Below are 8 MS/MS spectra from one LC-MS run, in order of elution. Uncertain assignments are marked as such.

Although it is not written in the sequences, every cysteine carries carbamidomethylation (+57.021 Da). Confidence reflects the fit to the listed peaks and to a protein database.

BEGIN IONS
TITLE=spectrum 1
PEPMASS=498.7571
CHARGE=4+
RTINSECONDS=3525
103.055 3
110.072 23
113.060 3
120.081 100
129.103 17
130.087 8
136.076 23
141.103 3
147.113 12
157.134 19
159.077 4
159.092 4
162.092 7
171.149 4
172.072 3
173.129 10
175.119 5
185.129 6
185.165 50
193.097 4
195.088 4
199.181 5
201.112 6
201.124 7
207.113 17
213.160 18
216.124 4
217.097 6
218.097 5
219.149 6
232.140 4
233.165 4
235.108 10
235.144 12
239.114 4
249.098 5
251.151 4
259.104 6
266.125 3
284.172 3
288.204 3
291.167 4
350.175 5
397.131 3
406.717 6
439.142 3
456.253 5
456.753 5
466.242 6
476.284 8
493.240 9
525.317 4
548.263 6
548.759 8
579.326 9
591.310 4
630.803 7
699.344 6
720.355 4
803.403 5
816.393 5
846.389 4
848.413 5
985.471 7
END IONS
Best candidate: IVFSGNLFQHQEDSK[GG]K picked at isotope +1 [99%]
Explained intensity: 59%; Bonds covered: 9 of 15; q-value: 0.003
Marked peaks:
110.072 immonium H
120.081 immonium F
129.103 y1-H2O
130.087 y1-NH3
147.113 y1
172.072 GN internal
185.165 a2
207.113 FS-CO internal
213.160 b2
217.097 FS-H2O internal
235.108 FS internal
259.104 SGN internal
266.125 QH internal
476.284 y3
493.240 y7²⁺
548.263 y8-H2O²⁺
548.759 y8-NH3²⁺
591.310 y4
630.803 y9²⁺
720.355 y5
816.393 y13²⁺
848.413 y6
985.471 y7

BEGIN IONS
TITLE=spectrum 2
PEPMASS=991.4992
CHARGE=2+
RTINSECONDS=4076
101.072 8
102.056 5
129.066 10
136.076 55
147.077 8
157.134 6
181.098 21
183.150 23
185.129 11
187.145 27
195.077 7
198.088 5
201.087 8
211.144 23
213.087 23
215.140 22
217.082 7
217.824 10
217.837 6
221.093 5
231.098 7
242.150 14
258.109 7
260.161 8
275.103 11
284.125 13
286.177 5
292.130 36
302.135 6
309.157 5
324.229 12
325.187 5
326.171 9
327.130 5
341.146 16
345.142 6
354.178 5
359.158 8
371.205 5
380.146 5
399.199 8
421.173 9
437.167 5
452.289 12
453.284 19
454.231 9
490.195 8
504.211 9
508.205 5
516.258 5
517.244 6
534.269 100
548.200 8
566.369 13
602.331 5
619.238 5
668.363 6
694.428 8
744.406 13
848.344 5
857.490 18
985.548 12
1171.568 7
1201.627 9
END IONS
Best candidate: YQK[GG]PIIQSEYGAETIAG [99%]
Mass error: +2.3 ppm; Explained intensity: 58%; Bonds covered: 8 of 16; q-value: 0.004; Termini: one end was not made by the enzyme
Marked peaks:
101.072 immonium Q
102.056 immonium E
129.066 y2-H2O
136.076 immonium Y
147.077 y2
242.150 y3-H2O
258.109 GAE internal
260.161 y3
275.103 b2-NH3
284.125 AET-H2O internal
286.177 TIA internal
292.130 b2
302.135 AET internal
324.229 PII internal
327.130 QSE-H2O internal
345.142 QSE internal
359.158 GAET internal
380.146 SEY internal
421.173 EYGA internal
437.167 SEYG internal
452.289 PIIQ internal
453.284 K[GG]PI internal
508.205 QSEY internal
516.258 b3-H2O
517.244 b3-NH3
534.269 b3
566.369 K[GG]PII internal
668.363 PIIQSE internal
744.406 b5
857.490 b6
985.548 b7
1201.627 b9

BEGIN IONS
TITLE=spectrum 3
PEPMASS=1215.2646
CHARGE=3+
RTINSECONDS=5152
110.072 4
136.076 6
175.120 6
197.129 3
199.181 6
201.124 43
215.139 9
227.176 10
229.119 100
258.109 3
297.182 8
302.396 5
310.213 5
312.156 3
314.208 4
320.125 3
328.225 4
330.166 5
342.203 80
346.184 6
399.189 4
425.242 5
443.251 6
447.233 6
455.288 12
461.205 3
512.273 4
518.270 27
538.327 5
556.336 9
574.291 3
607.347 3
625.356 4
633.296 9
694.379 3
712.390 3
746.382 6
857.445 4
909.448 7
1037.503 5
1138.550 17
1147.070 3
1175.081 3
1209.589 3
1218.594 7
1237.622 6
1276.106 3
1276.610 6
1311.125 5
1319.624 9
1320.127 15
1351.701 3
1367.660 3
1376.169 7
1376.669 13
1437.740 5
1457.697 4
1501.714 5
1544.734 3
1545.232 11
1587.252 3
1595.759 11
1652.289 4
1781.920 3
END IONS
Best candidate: DLLLTSSYLSDSGSTGEHTK[GG]SLVTQYLN[Deamidated]ATGNR [90%]
Mass error: +1.9 ppm; Explained intensity: 84%; Bonds covered: 21 of 32
Marked peaks:
110.072 immonium H
136.076 immonium Y
175.120 y1
197.129 LT-H2O internal
199.181 LL-CO internal
201.124 a2
215.139 LT internal
227.176 LL internal
229.119 b2
310.213 LLT-H2O internal
314.208 a3
328.225 LLT internal
342.203 b3
346.184 y3
447.233 y4
455.288 b4
518.270 y5
538.327 b5-H2O
556.336 b5
625.356 b6-H2O
633.296 y6
712.390 b7-H2O
746.382 y7
909.448 y8
1037.503 y9
1138.550 y10
1175.081 y21²⁺
1209.589 parent-NH3³⁺
1218.594 y22²⁺
1237.622 y11
1276.106 y23²⁺
1276.610 y23²⁺ 13C
1319.624 y24²⁺
1320.127 y24²⁺ 13C
1367.660 y25-NH3²⁺
1376.169 y25²⁺
1376.669 y25²⁺ 13C
1437.740 y13
1457.697 y26²⁺
1544.734 y28²⁺
1545.232 y28²⁺ 13C

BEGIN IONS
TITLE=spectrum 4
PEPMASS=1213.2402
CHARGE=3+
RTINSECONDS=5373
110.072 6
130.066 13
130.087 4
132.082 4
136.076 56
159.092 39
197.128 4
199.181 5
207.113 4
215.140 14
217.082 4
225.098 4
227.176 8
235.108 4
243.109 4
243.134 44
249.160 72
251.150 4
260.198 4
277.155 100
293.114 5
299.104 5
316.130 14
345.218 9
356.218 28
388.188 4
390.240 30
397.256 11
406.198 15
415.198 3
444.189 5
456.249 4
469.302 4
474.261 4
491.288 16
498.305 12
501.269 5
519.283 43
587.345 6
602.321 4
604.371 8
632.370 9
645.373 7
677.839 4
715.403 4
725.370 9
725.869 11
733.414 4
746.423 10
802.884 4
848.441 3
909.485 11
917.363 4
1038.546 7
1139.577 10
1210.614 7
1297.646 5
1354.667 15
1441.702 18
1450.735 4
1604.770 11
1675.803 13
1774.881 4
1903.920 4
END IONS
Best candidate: YLLEITDGNSEANQWEVAYSGSATEYTFTHLK [99%]
Mass error: +2.5 ppm; Explained intensity: 87%; Bonds covered: 21 of 31; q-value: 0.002
Marked peaks:
110.072 immonium H
130.087 y1-NH3
136.076 immonium Y
159.092 immonium W
197.128 IT-H2O internal
199.181 LL-CO internal
207.113 AY-CO internal
215.140 IT internal
217.082 TD internal
227.176 LL internal
235.108 AY internal
243.109 NQ internal
243.134 LE internal
249.160 a2
251.150 HL internal
260.198 y2
277.155 b2
293.114 EY internal
316.130 WE internal
356.218 LLE internal
390.240 b3
397.256 y3
415.198 WEV internal
444.189 QWE internal
469.302 LLEI internal
491.288 a4
498.305 y4
501.269 b4-H2O
519.283 b4
604.371 a5
632.370 b5
645.373 y5
677.839 y12²⁺
715.403 b6-H2O
733.414 b6
746.423 y6
802.884 y14²⁺
848.441 b7
909.485 y7
1139.577 y9
1210.614 y10
1297.646 y11
1354.667 y12
1441.702 y13
1604.770 y14
1675.803 y15
1774.881 y16
1903.920 y17

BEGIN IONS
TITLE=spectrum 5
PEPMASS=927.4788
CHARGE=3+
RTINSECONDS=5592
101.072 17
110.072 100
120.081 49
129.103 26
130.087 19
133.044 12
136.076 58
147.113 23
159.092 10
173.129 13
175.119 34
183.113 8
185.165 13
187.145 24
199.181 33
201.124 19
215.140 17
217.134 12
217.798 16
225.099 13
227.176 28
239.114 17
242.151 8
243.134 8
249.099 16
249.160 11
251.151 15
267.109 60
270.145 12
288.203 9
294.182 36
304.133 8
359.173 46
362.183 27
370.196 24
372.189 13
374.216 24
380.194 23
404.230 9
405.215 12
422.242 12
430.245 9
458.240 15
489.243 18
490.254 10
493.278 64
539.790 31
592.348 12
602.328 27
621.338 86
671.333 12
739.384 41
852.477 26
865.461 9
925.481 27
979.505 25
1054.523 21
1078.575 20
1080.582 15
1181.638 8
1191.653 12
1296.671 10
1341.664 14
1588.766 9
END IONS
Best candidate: HELLQPFNVLYEK[GG]EGEFVAQFK picked at isotope +1 [99%]
Explained intensity: 69%; Bonds covered: 15 of 21; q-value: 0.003
Marked peaks:
101.072 immonium Q
110.072 immonium H
120.081 immonium F
129.103 y1-H2O
130.087 y1-NH3
136.076 immonium Y
147.113 y1
199.181 LL-CO internal
215.140 EL-CO internal
227.176 LL internal
239.114 a2
242.151 LQ internal
243.134 EL internal
249.099 b2-H2O
267.109 b2
294.182 y2
359.173 PFN internal
362.183 b3-H2O
372.189 EK[GG] internal
380.194 b3
404.230 y3-H2O
405.215 y3-NH3
422.242 y3
458.240 PFNV internal
490.254 b8²⁺
493.278 b4
539.790 b9²⁺
592.348 y5
621.338 b5
865.461 b7
925.481 y8
979.505 b8
1054.523 y9
1078.575 b9
1191.653 b10
1296.671 y10
1588.766 y12

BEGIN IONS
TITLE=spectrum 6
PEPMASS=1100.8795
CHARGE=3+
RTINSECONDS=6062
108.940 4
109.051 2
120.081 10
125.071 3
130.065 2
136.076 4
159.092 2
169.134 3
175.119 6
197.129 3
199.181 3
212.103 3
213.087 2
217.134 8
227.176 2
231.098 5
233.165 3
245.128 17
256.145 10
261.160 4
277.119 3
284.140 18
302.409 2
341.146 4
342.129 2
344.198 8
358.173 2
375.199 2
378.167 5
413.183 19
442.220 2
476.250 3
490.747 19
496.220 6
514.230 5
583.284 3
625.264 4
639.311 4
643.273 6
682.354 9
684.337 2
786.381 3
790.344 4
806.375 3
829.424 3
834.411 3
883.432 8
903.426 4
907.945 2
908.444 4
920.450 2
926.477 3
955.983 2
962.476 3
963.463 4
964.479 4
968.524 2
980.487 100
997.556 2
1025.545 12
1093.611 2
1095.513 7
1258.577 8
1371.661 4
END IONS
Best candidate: FPVPNEK[GG]VPWETEFLIYDPPFYTAER picked at isotope +2 [99%]
Explained intensity: 89%; Bonds covered: 17 of 25
Marked peaks:
120.081 immonium F
136.076 immonium Y
159.092 immonium W
169.134 PV-CO internal
175.119 y1
197.129 PV internal
199.181 LI-CO internal
212.103 PN internal
213.087 DP internal
217.134 a2
227.176 LI internal
231.098 ET internal
233.165 FL-CO internal
245.128 b2
256.145 PW-CO internal
261.160 FL internal
277.119 EF internal
284.140 PW internal
341.146 PNE internal
344.198 b3
358.173 y3-NH3
375.199 y3
378.167 TEF internal
413.183 PWE internal
442.220 y7²⁺
476.250 y4
490.747 y8²⁺
514.230 PWET internal
583.284 PNEK[GG] internal
639.311 y5
643.273 PWETE internal
682.354 PNEK[GG]V internal
684.337 b6
786.381 y6
790.344 PWETEF internal
834.411 b13²⁺
883.432 y7
907.945 b14²⁺
908.444 b14²⁺ 13C
926.477 b7
962.476 y8-H2O
963.463 y8-NH3
964.479 b15²⁺
980.487 y8
997.556 a8
1025.545 b8
1095.513 y9
1258.577 y10
1371.661 y11

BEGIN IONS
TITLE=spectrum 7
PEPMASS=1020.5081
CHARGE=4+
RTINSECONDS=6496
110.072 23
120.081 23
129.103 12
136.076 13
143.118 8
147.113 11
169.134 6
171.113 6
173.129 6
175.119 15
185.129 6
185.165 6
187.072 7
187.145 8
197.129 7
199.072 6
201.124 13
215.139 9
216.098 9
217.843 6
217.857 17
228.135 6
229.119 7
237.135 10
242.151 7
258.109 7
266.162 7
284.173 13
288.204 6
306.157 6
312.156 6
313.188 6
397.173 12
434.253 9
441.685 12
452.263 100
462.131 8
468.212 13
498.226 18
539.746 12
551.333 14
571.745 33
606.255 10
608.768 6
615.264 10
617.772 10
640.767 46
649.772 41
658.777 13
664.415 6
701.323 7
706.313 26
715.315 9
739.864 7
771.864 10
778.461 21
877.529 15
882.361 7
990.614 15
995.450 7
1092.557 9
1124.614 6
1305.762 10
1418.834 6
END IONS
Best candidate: VHMHM[Dioxidation]VDLM[Oxidation]SSIICEGDTVSQELLDTVLVNLVPAHK [45%]; alternatively VHM[Dioxidation]HMVDLM[Oxidation]SSIICEGDTVSQELLDTVLVNLVPAHK [40%]
The peaks do not settle the modification site.
Marked peaks for the leading candidate:
110.072 immonium H
129.103 y1-H2O
147.113 y1
169.134 VP-CO internal
173.129 SI-CO internal
187.072 EG internal
197.129 VP internal
201.124 SI internal
216.098 SQ internal
228.135 NL internal
229.119 DL internal
237.135 b2
258.109 QE internal
266.162 y2-H2O
284.173 y2
306.157 PAH internal
434.253 y4-H2O
441.685 b7²⁺
452.263 y4
462.131 CEGD internal
498.226 b8²⁺
551.333 y5
571.745 b9²⁺
606.255 b10-H2O²⁺
615.264 b10²⁺
649.772 b11-H2O²⁺
658.777 b11²⁺
664.415 y6
706.313 b12-H2O²⁺
715.315 b12²⁺
771.864 b13²⁺
778.461 y7
877.529 y8
882.361 b7
990.614 y9
995.450 b8
1124.614 y21²⁺
1305.762 y12
1418.834 y13

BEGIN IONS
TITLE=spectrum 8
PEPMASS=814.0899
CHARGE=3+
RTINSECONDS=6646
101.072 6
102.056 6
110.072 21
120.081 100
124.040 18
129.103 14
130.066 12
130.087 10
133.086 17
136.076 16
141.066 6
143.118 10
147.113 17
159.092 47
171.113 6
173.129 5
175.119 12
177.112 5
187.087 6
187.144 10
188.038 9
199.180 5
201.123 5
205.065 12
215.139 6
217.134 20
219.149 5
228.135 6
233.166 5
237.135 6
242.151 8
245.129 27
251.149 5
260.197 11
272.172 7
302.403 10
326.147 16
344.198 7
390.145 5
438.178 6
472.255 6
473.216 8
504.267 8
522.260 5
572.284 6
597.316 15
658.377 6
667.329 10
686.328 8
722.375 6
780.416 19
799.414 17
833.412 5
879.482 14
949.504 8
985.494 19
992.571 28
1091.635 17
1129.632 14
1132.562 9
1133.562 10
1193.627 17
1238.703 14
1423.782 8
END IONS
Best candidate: VHNSTFLWFIPFVQSLM[Oxidation]DLK picked at isotope +2 [90%]
Explained intensity: 56%; Bonds covered: 11 of 19; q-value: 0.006
Marked peaks:
101.072 immonium Q
110.072 immonium H
120.081 immonium F
129.103 y1-H2O
130.087 y1-NH3
147.113 y1
159.092 immonium W
173.129 SL-CO internal
201.123 SL internal
217.134 PF-CO internal
228.135 VQ internal
237.135 b2
245.129 PF internal
260.197 y2
344.198 PFV internal
472.255 PFVQ internal
522.260 y4
597.316 y10²⁺
658.377 y6-CH4SO
686.328 b6
722.375 y6
799.414 b7
833.412 y7-NH3
949.504 y8
985.494 b8
1129.632 y10-CH4SO
1132.562 b9
1133.562 b9 13C
1193.627 y10

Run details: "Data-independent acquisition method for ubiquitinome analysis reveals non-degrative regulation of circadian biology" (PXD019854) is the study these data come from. Sample organism: Homo sapiens. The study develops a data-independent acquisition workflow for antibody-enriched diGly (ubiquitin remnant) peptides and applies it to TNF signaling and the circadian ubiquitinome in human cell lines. Recorded for this sample: strain: U2OS; material: cells; treatment: MG132 (proteasome inhibitor); dose: 10 µM; time: 4 h; medium: DMEM with 10% fetal bovine serum; extract: diGly (K-ε-GG) antibody enrichment; fraction: pool P2. Protease for the digest: trypsin. MS instrument: Q Exactive | fragmentation: HCD.